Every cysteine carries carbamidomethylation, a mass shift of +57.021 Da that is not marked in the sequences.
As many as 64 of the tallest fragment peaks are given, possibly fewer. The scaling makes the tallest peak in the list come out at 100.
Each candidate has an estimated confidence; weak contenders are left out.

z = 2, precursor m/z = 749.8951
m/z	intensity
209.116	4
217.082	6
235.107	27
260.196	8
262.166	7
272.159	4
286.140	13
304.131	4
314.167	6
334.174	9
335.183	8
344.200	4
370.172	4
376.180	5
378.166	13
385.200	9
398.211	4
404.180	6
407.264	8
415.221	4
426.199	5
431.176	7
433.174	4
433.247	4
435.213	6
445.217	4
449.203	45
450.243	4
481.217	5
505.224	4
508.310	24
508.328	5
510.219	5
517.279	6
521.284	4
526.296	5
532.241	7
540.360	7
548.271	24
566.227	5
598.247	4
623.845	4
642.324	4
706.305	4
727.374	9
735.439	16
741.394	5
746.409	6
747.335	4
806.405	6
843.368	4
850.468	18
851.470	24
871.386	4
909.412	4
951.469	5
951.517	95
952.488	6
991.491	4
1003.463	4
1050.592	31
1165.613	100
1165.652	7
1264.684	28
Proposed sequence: AYVDVTDNLTFLK, probability 99%
Formula: C69H107N15O22
Precursor mass error: +2.8 ppm
Intensity explained: 65%
Neutral mass: 1497.776 Da
Residues whose order the peaks leave open: A1-Y2, N8-L9, L12-K13
Fragment ions:
  260.20 y2
  407.26 y3
  508.31 y4
  735.44 y6
  850.47 y7
  951.52 y8
  1050.59 y9
  1165.61 y10
  1264.68 y11
  235.11 b2
  334.17 b3
  449.20 b4
  548.27 b5
  991.49 b9
  517.28 y9-NH3(2+)
  623.85 y11-H2O(2+)
  217.08 int(TD)
  378.17 int(YVD)
  415.22 int(VDVT)
  431.18 int(DVTD)

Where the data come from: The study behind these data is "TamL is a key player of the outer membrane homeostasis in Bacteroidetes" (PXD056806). Derived from Flavobacterium johnsoniae. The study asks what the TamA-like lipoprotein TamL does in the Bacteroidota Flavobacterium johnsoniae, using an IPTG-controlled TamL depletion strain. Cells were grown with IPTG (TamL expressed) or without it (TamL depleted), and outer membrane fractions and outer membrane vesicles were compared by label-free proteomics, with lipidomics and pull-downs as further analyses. The sample was digested using trypsin. The data come from timsTOF Pro.